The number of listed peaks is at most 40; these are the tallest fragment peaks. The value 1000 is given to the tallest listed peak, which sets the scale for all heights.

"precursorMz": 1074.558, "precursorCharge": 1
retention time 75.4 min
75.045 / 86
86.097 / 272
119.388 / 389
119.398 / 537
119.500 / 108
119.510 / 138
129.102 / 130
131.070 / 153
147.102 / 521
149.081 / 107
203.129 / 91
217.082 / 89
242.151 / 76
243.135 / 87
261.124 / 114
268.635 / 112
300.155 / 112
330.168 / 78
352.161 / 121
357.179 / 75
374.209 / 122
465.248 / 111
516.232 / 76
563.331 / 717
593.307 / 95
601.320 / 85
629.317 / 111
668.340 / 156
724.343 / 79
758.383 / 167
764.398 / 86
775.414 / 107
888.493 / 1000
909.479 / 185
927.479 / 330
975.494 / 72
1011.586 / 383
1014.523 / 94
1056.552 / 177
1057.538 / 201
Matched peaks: {"888.493": "y7", "563.331": "y4", "86.097": "imm(L/I)", "1057.538": "parent-17", "909.479": "b8", "1056.552": "parent-18", "758.383": "y6-17", "668.340": "b6", "300.155": "b3", "775.414": "y6", "243.135": "EI internal", "764.398": "b7-17", "242.151": "LQ internal"}
Sequences that fit:
1. GEIPDRLQF: 99%
Modified residues: none; Calculated mass: 1073.5506 Da; Share of listed intensity explained: 43%; Bond coverage: 5 of 8; Protein: 26S proteasome non-ATPase regulatory subunit 3 (PSMD3, O43242); Position in protein: 340-348; Organism: Homo sapiens; Measured neutral mass: 1073.551 Da

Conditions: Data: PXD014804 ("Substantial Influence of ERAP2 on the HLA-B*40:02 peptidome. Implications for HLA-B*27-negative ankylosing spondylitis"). Sample from Homo sapiens. Sample details: strain: HMy2.C1R transfected with HLA-B*40:02; material: B lymphoblastoid cells; extract: HLA class I-bound peptides (W6/32 immunoaffinity, acid elution). The peptides went into the measurement without being digested by a protease. The fragmentation method was HCD, and the measurements were made on Q Exactive.